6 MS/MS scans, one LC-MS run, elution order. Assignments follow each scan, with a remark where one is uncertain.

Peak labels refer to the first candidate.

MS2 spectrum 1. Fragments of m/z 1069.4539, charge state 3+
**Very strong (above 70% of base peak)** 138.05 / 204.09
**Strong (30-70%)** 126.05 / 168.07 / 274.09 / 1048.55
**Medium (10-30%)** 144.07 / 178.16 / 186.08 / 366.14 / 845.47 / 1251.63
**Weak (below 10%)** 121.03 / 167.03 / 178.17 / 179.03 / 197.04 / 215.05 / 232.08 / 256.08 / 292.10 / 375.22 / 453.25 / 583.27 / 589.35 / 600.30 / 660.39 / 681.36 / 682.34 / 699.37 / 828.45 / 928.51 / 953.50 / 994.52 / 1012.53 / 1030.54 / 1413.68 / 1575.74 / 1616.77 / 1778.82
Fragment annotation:
ion	m/z
y3 +EVK	375.22
y5 +TI	589.35
y6 +A	660.39
b6	600.30
b7 +V	699.37
b5-H2O	453.25
b6-NH3	583.27
b7-H2O	681.36
b7-NH3	682.34
HexNAc fragment	138.05
HexNAc fragment	144.07
HexNAc-2H2O	168.07
HexNAc-H2O	186.08
HexNAc	204.09
NeuAc-H2O	274.09
NeuAc	292.10
HexHexNAc	366.14
Y0	845.47
Y1	1048.55
Y2	1251.63
Y3	1413.68
Y4	1575.74
Ranking:
1. AN[+2360.8623]ATIEVK (confidence 90%)
Calculated mass: 3205.3278 Da; Precursor neutral mass: 3205.340 Da; Order not shown by the fragments: A1-N2, T4-I5

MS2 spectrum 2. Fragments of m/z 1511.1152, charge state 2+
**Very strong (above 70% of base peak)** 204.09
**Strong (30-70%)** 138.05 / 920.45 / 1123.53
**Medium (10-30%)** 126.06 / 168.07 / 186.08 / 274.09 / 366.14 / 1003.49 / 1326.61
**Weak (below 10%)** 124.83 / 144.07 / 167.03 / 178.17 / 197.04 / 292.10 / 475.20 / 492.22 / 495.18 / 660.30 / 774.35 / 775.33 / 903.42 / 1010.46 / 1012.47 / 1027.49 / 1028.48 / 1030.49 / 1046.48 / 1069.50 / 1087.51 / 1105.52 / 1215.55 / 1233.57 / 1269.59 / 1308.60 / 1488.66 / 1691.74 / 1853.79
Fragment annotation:
ion	m/z
y4	492.22
b6	660.30
b7 +N	774.35
y4-NH3	475.20
HexNAc fragment	138.05
HexNAc fragment	144.07
HexNAc-2H2O	168.07
HexNAc-H2O	186.08
HexNAc	204.09
NeuAc-H2O	274.09
NeuAc	292.10
HexHexNAc	366.14
Y0	920.45
Y1	1123.53
Y1+Fuc	1269.59
Y2	1326.61
Y3	1488.66
Ranking:
1. LSVEC[+57.0215]AN[+2100.7615]K (confidence 90%)
Calculated mass: 3020.2048 Da; Protein: Synaptophysin (Syp, Q62277); Species: Mus musculus; Precursor neutral mass: 3020.216 Da; Order not shown by the fragments: L1-E4, C5-A6

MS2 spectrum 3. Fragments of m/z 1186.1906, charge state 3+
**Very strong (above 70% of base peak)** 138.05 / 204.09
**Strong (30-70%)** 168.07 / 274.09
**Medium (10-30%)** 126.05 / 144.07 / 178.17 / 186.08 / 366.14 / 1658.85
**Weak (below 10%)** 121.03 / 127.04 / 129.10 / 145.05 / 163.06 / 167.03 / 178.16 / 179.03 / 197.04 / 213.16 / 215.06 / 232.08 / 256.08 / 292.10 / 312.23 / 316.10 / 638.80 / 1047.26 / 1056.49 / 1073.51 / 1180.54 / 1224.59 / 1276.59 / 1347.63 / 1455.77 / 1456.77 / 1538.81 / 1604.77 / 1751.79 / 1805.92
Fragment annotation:
ion	m/z
y10	1073.51
b2 +VL	213.16
b3 +V	312.23
y1-H2O	129.10
y10-NH3	1056.49
HexNAc fragment	138.05
HexNAc fragment	144.07
HexNAc-2H2O	168.07
HexNAc-H2O	186.08
HexNAc	204.09
NeuAc-H2O	274.09
NeuAc	292.10
HexHexNAc	366.14
Y0	1455.77
Y1	1658.85
Y0 iso1	1456.77
Ranking:
1. VLVAPPSEEANTTK carrying about 2101 Da of N-glycan of unsettled composition (confidence 90%)
Precursor neutral mass: 3555.550 Da

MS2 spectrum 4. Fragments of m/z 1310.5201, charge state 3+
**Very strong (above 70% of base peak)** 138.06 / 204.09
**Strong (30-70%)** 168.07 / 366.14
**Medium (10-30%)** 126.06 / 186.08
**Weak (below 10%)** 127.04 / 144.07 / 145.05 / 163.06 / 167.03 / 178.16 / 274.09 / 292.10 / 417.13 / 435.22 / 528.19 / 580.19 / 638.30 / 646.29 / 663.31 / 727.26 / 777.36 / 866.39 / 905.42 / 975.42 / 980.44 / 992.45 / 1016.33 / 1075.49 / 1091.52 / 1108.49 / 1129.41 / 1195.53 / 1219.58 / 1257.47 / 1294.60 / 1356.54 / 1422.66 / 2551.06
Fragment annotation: no assignments
Ranking: no reliable match
Precursor neutral mass: 3928.538 Da

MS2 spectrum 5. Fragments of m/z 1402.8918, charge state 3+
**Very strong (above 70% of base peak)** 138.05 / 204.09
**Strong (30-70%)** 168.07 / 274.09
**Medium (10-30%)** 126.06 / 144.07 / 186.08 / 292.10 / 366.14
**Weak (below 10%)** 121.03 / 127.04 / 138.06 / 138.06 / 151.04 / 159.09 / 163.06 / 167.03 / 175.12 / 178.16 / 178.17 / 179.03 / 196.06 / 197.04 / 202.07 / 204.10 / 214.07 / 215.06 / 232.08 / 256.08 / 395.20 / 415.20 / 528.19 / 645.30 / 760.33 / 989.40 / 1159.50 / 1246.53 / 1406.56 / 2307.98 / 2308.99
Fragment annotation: no assignments
Ranking: no reliable match
Precursor neutral mass: 4205.654 Da

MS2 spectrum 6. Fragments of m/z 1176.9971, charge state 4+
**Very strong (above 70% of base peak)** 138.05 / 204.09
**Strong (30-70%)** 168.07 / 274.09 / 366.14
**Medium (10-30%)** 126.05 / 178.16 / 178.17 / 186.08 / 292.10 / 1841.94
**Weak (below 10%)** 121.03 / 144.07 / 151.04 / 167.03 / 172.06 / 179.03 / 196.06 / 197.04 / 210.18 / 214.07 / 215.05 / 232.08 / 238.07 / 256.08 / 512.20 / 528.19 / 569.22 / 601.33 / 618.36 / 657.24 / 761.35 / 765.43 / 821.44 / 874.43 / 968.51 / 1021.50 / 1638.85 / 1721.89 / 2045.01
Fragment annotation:
ion	m/z
y5	618.36
y6 +F	765.43
b7	761.35
b8 +I	874.43
b9 +F	1021.50
y5-NH3	601.33
HexNAc fragment	138.05
HexNAc fragment	144.07
HexNAc-2H2O	168.07
HexNAc-H2O	186.08
HexNAc	204.09
NeuAc-H2O	274.09
NeuAc	292.10
HexHexNAc	366.14
HexHexNAcFuc	512.20
Hex2HexNAc	528.19
HexHexNAcNeuAc	657.24
Y0	1638.85
Y1	1841.94
Y2	2045.01
Ranking:
1. MTQESALIFPFLNK plus an N-glycan near 3065 Da; its composition is open, taking the precursor as the M+1 isotope peak (confidence 90%)
Precursor neutral mass: 4703.959 Da

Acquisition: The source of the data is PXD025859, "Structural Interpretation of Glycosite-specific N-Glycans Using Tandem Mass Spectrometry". Conditions of this sample: organism: Mus musculus; material: brain; treatment: untreated; extract: C18 desalting, MAX then HILIC glycopeptide enrichment. Enzyme used for proteolysis: trypsin. Recorded with HCD fragmentation (instrument: Orbitrap Fusion Lumos).